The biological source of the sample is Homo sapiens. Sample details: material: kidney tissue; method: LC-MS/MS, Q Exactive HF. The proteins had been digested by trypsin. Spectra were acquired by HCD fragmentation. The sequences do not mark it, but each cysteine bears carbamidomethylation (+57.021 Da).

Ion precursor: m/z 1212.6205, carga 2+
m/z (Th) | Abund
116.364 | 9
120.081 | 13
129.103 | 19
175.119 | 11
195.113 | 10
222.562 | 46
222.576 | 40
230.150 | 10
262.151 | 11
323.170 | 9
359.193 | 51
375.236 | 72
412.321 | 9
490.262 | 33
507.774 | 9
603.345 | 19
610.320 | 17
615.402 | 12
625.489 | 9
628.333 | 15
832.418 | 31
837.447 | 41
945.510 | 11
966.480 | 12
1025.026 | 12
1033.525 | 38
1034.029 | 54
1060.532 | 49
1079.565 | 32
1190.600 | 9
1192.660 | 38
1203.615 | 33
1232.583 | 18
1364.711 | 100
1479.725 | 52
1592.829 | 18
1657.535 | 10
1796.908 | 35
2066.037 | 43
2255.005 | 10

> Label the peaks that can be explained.
y1 175.119; y2 262.151; y3 375.236; y4 490.262; y5 603.345; y7 837.447; y8 966.480; y9 1079.565; y10 1192.660; y12 1364.711; y13 1479.725; y14 1592.829; y16 1796.908; y19 2066.037; y19²⁺ 1033.525; b2 230.150; b3 359.193; b6 628.333; b8 832.418; b9 945.510; b10 1060.532; b12 1232.583; b6-H2O 610.320; prec-H2O²⁺ 1203.615; F immonium 120.081; y19²⁺ 13C 1034.029

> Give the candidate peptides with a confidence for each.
{"KTEPATGFIDGDLIESFLDISR": "secure"}

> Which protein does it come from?
DNA damage-binding protein 1 (DDB1, Q16531), residues 1081 to 1102.

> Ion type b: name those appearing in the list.
b2, b3, b6, b8, b9, b10 and b12.

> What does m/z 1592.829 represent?
Assignment for m/z 1592.829: y14, i.e. the last 14 residues (IDGDLIESFLDISR), charge 1+.

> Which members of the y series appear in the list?
y1, y2, y3, y4, y5, y7, y8, y9, y10, y12, y13, y14, y16 and y19.